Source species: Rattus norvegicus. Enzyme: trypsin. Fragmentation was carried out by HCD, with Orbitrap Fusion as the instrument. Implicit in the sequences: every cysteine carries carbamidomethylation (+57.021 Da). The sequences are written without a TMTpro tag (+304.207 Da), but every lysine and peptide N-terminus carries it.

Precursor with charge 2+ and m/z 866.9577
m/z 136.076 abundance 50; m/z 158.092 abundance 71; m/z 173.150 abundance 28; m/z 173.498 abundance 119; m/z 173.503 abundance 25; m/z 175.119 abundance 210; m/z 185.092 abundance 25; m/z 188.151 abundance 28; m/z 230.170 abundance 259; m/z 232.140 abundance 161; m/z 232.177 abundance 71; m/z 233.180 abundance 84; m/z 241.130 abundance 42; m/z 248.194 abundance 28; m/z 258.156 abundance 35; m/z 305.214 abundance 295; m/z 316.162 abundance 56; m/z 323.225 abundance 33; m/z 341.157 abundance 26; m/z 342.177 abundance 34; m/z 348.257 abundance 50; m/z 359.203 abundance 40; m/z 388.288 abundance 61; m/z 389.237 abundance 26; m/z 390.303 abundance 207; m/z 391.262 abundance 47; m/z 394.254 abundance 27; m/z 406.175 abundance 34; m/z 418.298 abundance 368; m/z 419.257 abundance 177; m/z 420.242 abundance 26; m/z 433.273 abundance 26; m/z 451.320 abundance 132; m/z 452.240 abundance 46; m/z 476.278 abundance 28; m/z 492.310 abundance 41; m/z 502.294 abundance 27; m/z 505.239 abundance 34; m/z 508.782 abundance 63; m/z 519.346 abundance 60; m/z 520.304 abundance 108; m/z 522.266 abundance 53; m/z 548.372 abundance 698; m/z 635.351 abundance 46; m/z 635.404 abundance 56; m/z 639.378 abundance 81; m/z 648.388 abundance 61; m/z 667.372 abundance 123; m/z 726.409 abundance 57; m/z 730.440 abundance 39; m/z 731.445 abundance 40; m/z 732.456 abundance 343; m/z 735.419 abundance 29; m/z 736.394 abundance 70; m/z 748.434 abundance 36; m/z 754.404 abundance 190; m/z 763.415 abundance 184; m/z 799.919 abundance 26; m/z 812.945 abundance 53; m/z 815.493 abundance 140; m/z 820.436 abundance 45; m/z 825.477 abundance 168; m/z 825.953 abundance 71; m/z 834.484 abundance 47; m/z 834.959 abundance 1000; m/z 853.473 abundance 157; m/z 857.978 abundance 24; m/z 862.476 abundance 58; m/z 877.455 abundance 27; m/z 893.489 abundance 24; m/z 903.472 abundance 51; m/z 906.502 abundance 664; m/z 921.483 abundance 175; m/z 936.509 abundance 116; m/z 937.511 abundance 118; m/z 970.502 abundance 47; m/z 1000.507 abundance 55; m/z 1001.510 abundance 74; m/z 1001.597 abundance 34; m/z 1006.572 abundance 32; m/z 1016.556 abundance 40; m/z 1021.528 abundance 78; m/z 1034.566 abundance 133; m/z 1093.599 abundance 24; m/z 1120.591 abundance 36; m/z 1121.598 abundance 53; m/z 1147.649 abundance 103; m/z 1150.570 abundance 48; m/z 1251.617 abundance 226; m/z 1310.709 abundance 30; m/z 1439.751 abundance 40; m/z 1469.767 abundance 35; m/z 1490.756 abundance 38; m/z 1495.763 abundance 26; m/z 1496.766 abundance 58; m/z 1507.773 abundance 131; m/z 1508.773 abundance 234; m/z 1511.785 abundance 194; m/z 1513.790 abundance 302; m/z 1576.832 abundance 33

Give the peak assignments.
136.076 [Imm-Y] | 158.092 [y1-NH3] | 175.119 [y1] | 258.156 [y2-CH4SO] | 305.214 [tag ion] | 359.203 [y3-CH4SO] | 390.303 [a1] | 406.175 [y3-NH3] | 418.298 [b1] | 519.346 [b2] | 522.266 [y4-CH4SO] | 635.351 [y5-CH4SO] | 648.388 [b3] | 735.419 [a4] | 748.434 [y6-CH4SO] | 763.415 [b4] | 820.436 [b5] | 834.959 [precursor-CH4SO 2+] | 893.489 [a6] | 903.472 [b6-H2O] | 906.502 [y8-CH4SO] | 921.483 [b6] | 970.502 [y8] | 1006.572 [a7] | 1016.556 [b7-H2O] | 1021.528 [y9-CH4SO] | 1034.566 [b7] | 1147.649 [b8] | 1150.570 [y10-CH4SO] | 1251.617 [y11-CH4SO] | 1310.709 [b9]

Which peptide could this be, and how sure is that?
ITEDGTLLYTM[Oxidation]R
Conf.: very strong

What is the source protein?
Gamma-aminobutyric acid receptor subunit alpha-1 (Gabra1, P62813), residues 147 to 158.